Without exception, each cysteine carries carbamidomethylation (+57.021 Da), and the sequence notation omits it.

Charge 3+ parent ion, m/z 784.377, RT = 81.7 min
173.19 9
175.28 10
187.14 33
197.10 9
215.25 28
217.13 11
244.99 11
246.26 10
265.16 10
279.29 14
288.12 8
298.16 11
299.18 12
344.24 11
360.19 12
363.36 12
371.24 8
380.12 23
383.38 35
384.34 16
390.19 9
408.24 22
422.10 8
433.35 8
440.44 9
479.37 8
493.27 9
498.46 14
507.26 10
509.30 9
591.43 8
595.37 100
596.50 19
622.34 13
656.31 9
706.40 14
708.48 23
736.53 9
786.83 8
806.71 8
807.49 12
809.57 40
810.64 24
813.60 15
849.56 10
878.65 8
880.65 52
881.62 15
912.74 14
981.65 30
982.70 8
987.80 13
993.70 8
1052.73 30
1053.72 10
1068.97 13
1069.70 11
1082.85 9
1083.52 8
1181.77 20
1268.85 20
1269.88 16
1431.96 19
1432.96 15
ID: LTYDEVQAYSEATATLPDHAR, 0.99
Modified residues: none | Chemical formula: C102H155N27O37 | Theoretical neutral mass: 2350.1077 Da | Cleavages seen: 18 of 20 | Precursor neutral mass: 2350.109 Da | Residues the ladder does not order: L1-T2, V6-Q7
Fragment annotation: y1 = 175.28; y2 = 246.26; y3 = 383.38; y4 = 498.46; y5 = 595.37; y6 = 708.48; y7 = 809.57; y8 = 880.65; y9 = 981.65; y10 = 1052.73; y11 = 1181.77; y11++ = 591.43; y12 = 1268.85; y13 = 1431.96; y18++ = 987.80; b2 = 215.25; b4 = 493.27; b5 = 622.34; b7 = 849.56; b9 = 1083.52; b13++ = 736.53; b15-H2O++ = 813.60; a2 = 187.14; y5 iso1 = 596.50; y7 iso1 = 810.64; y8 iso1 = 881.62; y9 iso1 = 982.70; y12 iso1 = 1269.88; y13 iso1 = 1432.96

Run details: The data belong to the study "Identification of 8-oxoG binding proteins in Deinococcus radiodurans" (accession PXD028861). Sample from Deinococcus radiodurans R1 = ATCC 13939 = DSM 20539. Conditions of this sample: strain: R1 (ATCC 13939); material: whole-cell lysate; genotype: wild type; treatment: 8-oxoG-modified RNA bait; medium: TGY; time: harvested at OD600 0.8; extract: RNA affinity pull-down eluate. enzyme=trypsin. These are HCD spectra. Expect fragment mass errors of up to 0.5 m/z.